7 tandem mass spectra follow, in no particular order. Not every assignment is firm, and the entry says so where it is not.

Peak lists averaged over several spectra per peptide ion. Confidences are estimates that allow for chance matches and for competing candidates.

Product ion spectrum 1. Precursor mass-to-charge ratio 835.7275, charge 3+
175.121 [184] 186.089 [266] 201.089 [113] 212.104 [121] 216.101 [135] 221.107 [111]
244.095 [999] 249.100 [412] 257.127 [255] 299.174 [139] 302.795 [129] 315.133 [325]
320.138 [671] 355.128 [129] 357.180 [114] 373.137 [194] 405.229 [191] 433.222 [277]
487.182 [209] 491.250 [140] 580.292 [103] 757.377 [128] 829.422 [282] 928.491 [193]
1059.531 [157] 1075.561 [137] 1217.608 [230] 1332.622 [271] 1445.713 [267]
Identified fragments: 175.121 y(1) +R, 829.422 y(7), 928.491 y(8) +V, 1075.561 y(9) +F, 249.100 b(2) +Q[-17.0265]H, 320.138 b(3) +A, 433.222 b(4) +L, 580.292 b(5) +F, 221.107 a(2), 405.229 a(4)
Peptide matches:
1) Q[-17.0265]HALFSGDDFLN[+0.9840]TFVTEHSSIR, probability 90%
Explained intensity: 37%; Species: Escherichia coli

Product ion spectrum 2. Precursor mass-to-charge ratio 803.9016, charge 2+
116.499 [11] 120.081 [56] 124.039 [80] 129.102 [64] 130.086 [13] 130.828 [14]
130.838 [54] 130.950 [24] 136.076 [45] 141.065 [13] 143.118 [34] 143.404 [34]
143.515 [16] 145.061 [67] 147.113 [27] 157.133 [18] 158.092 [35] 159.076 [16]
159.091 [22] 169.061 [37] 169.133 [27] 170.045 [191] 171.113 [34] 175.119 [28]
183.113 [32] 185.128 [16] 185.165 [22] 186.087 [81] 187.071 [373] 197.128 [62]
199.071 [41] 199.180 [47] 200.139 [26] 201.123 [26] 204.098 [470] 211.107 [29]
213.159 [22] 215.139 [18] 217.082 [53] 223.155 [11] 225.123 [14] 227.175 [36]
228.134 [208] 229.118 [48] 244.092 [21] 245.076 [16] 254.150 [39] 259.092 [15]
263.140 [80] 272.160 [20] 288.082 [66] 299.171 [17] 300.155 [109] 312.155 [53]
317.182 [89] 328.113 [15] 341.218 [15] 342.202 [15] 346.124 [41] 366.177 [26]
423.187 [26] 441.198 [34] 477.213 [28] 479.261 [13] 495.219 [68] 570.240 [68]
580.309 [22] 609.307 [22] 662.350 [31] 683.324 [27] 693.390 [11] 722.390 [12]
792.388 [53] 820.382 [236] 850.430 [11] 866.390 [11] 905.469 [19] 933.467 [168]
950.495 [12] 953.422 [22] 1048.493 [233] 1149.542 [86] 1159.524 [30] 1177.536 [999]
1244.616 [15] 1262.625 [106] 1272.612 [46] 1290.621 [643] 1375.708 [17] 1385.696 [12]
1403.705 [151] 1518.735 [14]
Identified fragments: 204.098 y(2) +NA, 317.182 y(3) +L, 225.123 b(2) +Q[-17.0265]I, 312.155 b(3) +S, 441.198 b(4) +E, 570.240 b(5) +E, 683.324 b(6) +L, 820.382 b(7) +H, 933.467 b(8) +L, 1048.493 b(9) +D, 1177.536 b(10) +E, 1290.621 b(11) +I, 1403.705 b(12) +L, 186.087 y(2)-H2O, 187.071 y(2)-NH3, 299.171 y(3)-H2O, 300.155 y(3)-NH3, 423.187 b(4)-H2O, 1159.524 b(10)-H2O, 1272.612 b(11)-H2O, 1385.696 b(12)-H2O, 197.128 a(2), 792.388 a(7), 905.469 a(8), 1149.542 a(10), 1262.625 a(11), 1375.708 a(12), 183.113 internal IS-H2O, 199.071 internal SE-H2O, 199.180 internal IL-CO, 200.139 internal LN-CO, 201.123 internal IS, 217.082 internal SE, 227.175 internal IL, 228.134 internal LN, 229.118 internal LD, 245.076 internal DE, 259.092 internal EE, 328.113 internal SEE-H2O, 341.218 internal ILN, 346.124 internal SEE, 366.177 internal HLD, 479.261 internal LHLD, 495.219 internal HLDE
Peptide matches:
1) Q[-17.0265]ISEELHLDEILNA, probability 99%
Explained intensity: 76%; Species: Escherichia coli

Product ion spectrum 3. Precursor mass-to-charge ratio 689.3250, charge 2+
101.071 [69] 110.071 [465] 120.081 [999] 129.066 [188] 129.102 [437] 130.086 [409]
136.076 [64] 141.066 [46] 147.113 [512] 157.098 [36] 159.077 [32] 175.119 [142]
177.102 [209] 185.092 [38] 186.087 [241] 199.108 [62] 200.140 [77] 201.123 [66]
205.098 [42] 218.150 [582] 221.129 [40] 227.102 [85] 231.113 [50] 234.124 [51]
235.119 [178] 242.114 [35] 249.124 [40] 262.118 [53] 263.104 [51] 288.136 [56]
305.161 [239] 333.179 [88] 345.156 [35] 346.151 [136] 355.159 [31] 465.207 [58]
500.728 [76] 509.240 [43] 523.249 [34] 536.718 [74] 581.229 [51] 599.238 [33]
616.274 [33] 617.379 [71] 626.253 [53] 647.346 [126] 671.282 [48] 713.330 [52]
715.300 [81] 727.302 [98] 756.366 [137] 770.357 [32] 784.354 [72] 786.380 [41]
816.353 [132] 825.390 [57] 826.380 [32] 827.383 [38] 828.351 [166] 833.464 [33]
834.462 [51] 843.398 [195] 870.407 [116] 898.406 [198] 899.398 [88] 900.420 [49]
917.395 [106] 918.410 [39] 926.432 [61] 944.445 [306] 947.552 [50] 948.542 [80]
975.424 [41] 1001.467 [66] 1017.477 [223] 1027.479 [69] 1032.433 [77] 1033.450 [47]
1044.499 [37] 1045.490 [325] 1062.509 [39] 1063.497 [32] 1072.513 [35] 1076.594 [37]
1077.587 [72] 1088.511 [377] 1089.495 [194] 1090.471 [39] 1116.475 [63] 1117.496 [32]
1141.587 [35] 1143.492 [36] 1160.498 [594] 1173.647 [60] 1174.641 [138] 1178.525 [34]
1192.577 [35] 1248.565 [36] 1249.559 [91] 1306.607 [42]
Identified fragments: 147.113 y(1) +K, 218.150 y(2) +A, 333.179 y(3) +D, 1192.577 y(12), 1249.559 y(13) +G, 186.087 b(2) +QG, 944.445 b(10), 1045.490 b(11) +T, 1160.498 b(12) +D, 129.102 y(1)-H2O, 130.086 y(1)-NH3, 200.140 y(2)-H2O, 201.123 y(2)-NH3, 1088.511 y(11)-NH3, 926.432 b(10)-H2O, 1027.479 b(11)-H2O, 1143.492 b(12)-NH3, 101.071 a(1), 1017.477 a(11)
Peptide matches:
1) QGSMAQGGLNTDAK, probability 90%
Explained intensity: 39%

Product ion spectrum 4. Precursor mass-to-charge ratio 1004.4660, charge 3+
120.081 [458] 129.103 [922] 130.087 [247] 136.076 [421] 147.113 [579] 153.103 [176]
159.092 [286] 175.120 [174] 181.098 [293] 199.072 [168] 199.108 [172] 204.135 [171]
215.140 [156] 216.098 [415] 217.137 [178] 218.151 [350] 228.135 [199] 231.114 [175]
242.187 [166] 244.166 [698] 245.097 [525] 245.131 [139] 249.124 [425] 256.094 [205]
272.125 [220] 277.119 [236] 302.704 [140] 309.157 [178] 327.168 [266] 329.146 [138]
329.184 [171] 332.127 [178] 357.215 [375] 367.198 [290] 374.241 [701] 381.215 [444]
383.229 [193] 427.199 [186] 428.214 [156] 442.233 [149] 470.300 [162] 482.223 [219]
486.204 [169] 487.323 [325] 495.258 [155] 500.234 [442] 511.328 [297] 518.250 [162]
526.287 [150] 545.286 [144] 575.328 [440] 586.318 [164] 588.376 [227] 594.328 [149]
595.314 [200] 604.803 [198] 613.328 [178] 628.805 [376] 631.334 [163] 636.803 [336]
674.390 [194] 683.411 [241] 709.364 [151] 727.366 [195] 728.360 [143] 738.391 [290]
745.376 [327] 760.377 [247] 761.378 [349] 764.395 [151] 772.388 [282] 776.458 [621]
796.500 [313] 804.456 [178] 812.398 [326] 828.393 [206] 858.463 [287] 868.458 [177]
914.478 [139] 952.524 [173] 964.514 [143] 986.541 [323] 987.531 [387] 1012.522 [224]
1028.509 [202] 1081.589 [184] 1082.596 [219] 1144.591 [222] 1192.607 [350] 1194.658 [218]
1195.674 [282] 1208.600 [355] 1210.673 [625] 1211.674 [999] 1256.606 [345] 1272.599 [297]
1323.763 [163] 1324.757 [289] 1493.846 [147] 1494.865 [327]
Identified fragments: 147.113 y(1) +K, 218.151 y(2) +A, 381.215 y(3) +Y, 594.328 y(5) +NV, 812.398 y(7) +SM, 1012.522 y(9) +SL, 1256.606 y(11) +PM[+15.9949], 628.805 y(11)++, 216.098 b(2) +QS, 129.103 y(1)-H2O, 130.087 y(1)-NH3, 1192.607 y(11)-CH4SO, 199.072 b(2)-NH3, 486.204 b(4)-NH3, 136.076 imm. Y, 159.092 imm. W
Peptide matches:
1) QSTWYM[+15.9949]GLGTDIDTGLPM[+15.9949]SLSMNVYAK, probability 45%
2) QSTWYM[+15.9949]GLGTDIDTGLPMSLSM[+15.9949]NVYAK, probability 30%
3) QSTWYMGLGTDIDTGLPM[+15.9949]SLSM[+15.9949]NVYAK, probability 10%
Species: Escherichia coli

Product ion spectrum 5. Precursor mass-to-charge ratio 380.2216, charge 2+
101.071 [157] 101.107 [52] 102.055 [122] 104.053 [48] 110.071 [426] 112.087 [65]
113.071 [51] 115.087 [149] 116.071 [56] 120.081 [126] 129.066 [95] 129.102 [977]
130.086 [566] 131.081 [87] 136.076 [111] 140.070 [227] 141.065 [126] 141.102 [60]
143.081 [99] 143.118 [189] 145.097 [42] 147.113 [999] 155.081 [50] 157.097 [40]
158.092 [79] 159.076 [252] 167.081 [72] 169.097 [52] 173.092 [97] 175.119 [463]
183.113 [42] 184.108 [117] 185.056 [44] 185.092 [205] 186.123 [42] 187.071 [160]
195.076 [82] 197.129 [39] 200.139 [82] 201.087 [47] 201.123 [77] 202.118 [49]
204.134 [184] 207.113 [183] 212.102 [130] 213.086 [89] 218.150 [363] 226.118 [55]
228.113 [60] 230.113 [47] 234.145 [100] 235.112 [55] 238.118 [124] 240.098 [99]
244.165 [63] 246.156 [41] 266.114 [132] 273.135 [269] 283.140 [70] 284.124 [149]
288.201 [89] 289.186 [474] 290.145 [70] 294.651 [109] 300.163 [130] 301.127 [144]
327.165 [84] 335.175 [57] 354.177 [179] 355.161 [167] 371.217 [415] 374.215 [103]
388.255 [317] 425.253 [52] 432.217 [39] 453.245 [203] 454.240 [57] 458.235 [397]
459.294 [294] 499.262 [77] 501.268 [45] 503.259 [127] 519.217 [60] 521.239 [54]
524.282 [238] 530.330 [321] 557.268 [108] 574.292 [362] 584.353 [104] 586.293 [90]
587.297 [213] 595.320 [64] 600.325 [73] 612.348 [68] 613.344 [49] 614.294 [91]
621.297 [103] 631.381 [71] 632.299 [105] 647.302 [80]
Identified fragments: 147.113 y(1) +K, 218.150 y(2) +A, 289.186 y(3) +A, 388.255 y(4) +V, 459.294 y(5) +A, 530.330 y(6) +A, 631.381 y(7) +T, 230.113 b(2) +QT, 129.102 y(1)-H2O, 130.086 y(1)-NH3, 200.139 y(2)-H2O, 201.123 y(2)-NH3, 212.102 b(2)-H2O, 213.086 b(2)-NH3, 283.140 b(3)-H2O, 284.124 b(3)-NH3, 354.177 b(4)-H2O, 355.161 b(4)-NH3, 453.245 b(5)-H2O, 524.282 b(6)-H2O, 595.320 b(7)-H2O, 101.071 a(1), 202.118 a(2), 371.217 parent-H2O++, 101.107 imm. K
Peptide matches:
1) QTAAVAAK, probability 99%
Explained intensity: 44%; Species: Escherichia coli

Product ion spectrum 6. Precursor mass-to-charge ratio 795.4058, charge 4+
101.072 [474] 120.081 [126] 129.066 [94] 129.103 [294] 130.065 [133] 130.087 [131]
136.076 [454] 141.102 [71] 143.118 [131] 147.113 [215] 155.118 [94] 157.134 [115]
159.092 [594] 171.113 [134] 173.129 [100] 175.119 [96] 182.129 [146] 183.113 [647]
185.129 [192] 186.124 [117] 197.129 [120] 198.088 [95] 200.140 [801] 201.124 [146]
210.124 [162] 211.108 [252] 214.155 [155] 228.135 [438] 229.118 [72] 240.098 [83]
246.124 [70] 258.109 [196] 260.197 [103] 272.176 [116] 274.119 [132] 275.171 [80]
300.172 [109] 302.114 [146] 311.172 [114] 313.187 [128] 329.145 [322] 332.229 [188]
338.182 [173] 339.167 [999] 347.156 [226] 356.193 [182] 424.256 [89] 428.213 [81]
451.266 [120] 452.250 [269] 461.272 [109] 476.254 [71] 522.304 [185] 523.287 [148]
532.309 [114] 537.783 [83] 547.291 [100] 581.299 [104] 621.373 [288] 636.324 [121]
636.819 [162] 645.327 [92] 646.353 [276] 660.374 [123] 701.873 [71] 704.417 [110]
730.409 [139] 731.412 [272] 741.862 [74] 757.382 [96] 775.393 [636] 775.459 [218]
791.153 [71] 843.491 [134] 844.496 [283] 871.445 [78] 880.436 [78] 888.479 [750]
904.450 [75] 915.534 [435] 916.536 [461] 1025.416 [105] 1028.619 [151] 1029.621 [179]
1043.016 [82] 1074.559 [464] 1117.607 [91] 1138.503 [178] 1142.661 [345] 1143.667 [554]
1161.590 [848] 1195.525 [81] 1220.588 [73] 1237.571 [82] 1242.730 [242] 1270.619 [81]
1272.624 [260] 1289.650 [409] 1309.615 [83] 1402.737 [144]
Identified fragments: 147.113 y(1) +K, 332.229 y(3) +GK, 461.272 y(4) +E, 532.309 y(5) +A, 646.353 y(6) +N, 775.393 y(7) +E, 888.479 y(8) +I, 1074.559 y(9) +W, 537.783 y(9)++, 1161.590 y(10) +S, 581.299 y(10)++, 1289.650 y(11) +Q, 645.327 y(11)++, 1402.737 y(12) +I, 701.873 y(12)++, 1270.619 y(22)++, 880.436 y(23)+++ +V, 228.135 b(2) +QV, 356.193 b(3) +Q, 129.103 y(1)-H2O, 130.087 y(1)-NH3, 757.382 y(7)-H2O, 871.445 y(8)-NH3, 1272.624 y(11)-NH3, 636.324 y(11)-H2O++, 636.819 y(11)-NH3++, 210.124 b(2)-H2O, 211.108 b(2)-NH3, 338.182 b(3)-H2O, 339.167 b(3)-NH3, 451.266 b(4)-H2O, 452.250 b(4)-NH3, 522.304 b(5)-H2O, 523.287 b(5)-NH3, 621.373 b(6)-H2O, 741.862 b(14)-H2O++, 101.072 a(1), 200.140 a(2), 791.153 parent-NH3++++, 143.118 internal AV-CO, 157.134 internal LA-CO, 171.113 internal AV, 173.129 internal VT-CO, 183.113 internal VT-H2O, 185.129 internal LA, 186.124 internal GK, 201.124 internal VT, 240.098 internal AEG-H2O, 246.124 internal SW-CO, 258.109 internal AEG, 272.176 internal WI-CO, 274.119 internal SW, 300.172 internal WI, 313.187 internal QLA, 428.213 internal IENA, 136.076 imm. Y, 159.092 imm. W
Peptide matches:
1) QVQLAVTNNDDKSSYLIQSWIENAEGKK, probability 99%
Explained intensity: 67%

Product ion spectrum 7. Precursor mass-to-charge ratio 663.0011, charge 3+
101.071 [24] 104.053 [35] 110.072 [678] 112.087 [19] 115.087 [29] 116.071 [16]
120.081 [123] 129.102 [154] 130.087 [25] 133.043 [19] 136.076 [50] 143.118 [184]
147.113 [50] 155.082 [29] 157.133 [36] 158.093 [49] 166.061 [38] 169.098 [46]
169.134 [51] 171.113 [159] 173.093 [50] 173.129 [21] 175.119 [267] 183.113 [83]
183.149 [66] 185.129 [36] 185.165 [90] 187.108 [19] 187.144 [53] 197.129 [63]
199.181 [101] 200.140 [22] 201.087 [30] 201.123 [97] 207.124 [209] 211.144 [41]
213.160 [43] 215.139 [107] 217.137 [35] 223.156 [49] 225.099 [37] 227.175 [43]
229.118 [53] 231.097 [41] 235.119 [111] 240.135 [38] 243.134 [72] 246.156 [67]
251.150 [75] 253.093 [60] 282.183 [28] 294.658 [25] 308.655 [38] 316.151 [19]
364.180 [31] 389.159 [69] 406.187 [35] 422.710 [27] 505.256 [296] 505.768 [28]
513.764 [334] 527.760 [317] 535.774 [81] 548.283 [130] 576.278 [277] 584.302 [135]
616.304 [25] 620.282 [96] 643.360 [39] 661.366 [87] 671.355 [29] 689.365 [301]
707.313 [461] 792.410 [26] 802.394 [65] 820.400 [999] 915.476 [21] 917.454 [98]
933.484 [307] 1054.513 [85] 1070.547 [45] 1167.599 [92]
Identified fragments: 175.119 y(1) +R, 246.156 y(2) +A, 406.187 y(3) +C[+57.0215], 505.256 y(4) +V, 620.282 y(5) +D, 707.313 y(6) +S, 933.484 y(8) +LL, 1070.547 y(9) +H, 535.774 y(9)++, 576.278 b(5), 689.365 b(6) +L, 820.400 b(7) +M, 917.454 b(8) +P, 1054.513 b(9) +H, 527.760 b(9)++, 1167.599 b(10) +L, 584.302 b(10)++, 158.093 y(1)-NH3, 389.159 y(3)-NH3, 915.476 y(8)-H2O, 671.355 b(6)-H2O, 802.394 b(7)-H2O, 183.113 a(2), 548.283 a(5), 661.366 a(6), 792.410 a(7), 173.129 internal LS-CO, 185.165 internal VL-CO, 199.181 internal LL-CO, 201.123 internal LS, 207.124 internal PH-CO, 213.160 internal VL, 223.156 internal HL-CO, 225.099 internal DH-CO, 227.175 internal LL, 229.118 internal LD, 235.119 internal PH, 251.150 internal HL, 253.093 internal DH, 316.151 internal LSD, 104.053 imm. M, 110.072 imm. H, 112.087 imm. R-NH3, 133.043 imm. C(cam)
Peptide matches:
1) Q[-17.0265]VLDHLMPHLLSDVC[+57.0215]AR, probability 99%
Explained intensity: 73%; Species: Escherichia coli

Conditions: Sample source (organism): Escherichia coli. Fragmentation technique: HCD.